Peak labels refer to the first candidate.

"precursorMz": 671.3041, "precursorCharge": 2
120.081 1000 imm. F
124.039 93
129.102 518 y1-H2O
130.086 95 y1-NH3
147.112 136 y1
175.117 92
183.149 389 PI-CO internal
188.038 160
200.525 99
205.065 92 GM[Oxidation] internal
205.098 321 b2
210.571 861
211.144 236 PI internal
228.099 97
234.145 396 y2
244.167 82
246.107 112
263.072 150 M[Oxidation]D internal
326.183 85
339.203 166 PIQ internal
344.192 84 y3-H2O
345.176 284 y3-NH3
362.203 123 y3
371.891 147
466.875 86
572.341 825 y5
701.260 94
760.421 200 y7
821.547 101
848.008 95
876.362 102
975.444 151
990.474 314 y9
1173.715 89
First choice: FGM[Oxidation]DDSTPIQSK
Match confidence: almost certain, 99%
Mods: oxidation on M3 | Chemical formula: C56H88N14O22S | Share of listed intensity explained: 68% | Cleavages seen: 7 of 11 | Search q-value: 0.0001 | Species: Bacillus subtilis | Neutral mass: 1340.594 Da

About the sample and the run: The sample was obtained from Bacillus subtilis subsp. subtilis str. 168. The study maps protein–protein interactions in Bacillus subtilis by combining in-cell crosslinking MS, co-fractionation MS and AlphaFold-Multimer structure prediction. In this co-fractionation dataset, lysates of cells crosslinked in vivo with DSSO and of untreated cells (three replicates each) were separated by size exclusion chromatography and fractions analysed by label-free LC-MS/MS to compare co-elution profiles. The sample: strain: 168. Protein digestion was performed with trypsin. Spectra from Q Exactive.